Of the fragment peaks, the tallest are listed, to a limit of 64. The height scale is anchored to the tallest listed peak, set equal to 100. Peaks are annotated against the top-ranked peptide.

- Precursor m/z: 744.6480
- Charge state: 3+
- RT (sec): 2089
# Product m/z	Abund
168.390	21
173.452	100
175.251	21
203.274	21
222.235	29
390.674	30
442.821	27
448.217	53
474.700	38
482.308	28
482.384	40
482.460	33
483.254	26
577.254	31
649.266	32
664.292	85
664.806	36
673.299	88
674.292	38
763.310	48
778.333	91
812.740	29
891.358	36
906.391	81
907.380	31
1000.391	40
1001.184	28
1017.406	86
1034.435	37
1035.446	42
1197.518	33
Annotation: y4 (448.217) | y5 +E (577.254) | y6 +S (664.292) | y7 +N (778.333) | y8 +Q (906.391) | y9 +Q (1034.435) | y10 +Y (1197.518) | b7 (649.266) | b8 +N (763.310) | b9 +Q (891.358) | b10++ +G (474.700) | b11-H2O (1017.406) | y9 isotope (1035.446)
Plausible peptides:
* (pyro)-QHTGGGQNQGSYQQNSESGER [99%]
PTMs: cyclisation to pyroglutamate on the N-terminus | Matched intensity: 51% | Cleavages seen: 11 of 20 | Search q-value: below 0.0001 | From protein: Transcription termination factor Rho (rho, A0A3E2VT66) | Position in protein: 172-192 | Neutral mass: 2230.922 Da | Order not shown by the fragments: Q1-Q7, S18-R21

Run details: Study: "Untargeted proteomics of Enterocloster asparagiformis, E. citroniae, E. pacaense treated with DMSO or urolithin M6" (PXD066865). Experimental condition: material: cell lysate; treatment: vehicle (DMSO); time: 4 h. Digested with trypsin. The mass spectrometer was Orbitrap Fusion.